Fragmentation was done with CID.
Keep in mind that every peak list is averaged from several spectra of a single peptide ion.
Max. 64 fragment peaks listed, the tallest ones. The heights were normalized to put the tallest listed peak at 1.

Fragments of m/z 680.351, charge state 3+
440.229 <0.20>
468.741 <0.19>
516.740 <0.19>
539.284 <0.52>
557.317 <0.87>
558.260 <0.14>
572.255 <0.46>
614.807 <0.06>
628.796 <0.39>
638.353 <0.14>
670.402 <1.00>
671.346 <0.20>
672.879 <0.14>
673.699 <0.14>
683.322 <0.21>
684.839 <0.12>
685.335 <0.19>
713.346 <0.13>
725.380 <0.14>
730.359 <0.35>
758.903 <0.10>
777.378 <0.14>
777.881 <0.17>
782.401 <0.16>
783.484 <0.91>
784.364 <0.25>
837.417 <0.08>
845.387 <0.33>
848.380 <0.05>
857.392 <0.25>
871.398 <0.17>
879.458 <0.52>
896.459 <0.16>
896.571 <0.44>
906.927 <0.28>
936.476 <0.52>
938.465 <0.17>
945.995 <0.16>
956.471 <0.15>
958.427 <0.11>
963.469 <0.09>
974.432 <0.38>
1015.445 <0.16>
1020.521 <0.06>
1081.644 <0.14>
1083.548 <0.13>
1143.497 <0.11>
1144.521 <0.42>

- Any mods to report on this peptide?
  Yes, list carbamidomethylation on C4.

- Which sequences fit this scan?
  ILVC[Carbamidomethyl]AGGPSTFGPGSVPHSAK - 99%

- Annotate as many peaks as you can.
  y9 2+	440.229
y10 2+	468.741
y5	539.284
y6	638.353
b7	671.346
y14 2+	684.839
y14 2+ 13C	685.335
y15 2+	713.346
y7	725.380
y17 2+	777.378
y17 2+ 13C	777.881
y8	782.401
b9-H2O	837.417
y18-H2O 2+	848.380
y18 2+	857.392
y9	879.458
y19 2+	906.927
y10	936.476
b10-H2O	938.465
b10	956.471
y20 2+	963.469
y11	1083.548

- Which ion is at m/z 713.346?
  m/z 713.346 is y15 2+: the last 15 residues (GPSTFGPGSVPHSAK), charge 2+.

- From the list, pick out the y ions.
  y5, y6, y7, y8, y9, y10, y11, y14, y15, y17, y18, y19 and y20.

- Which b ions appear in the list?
  b7 and b10.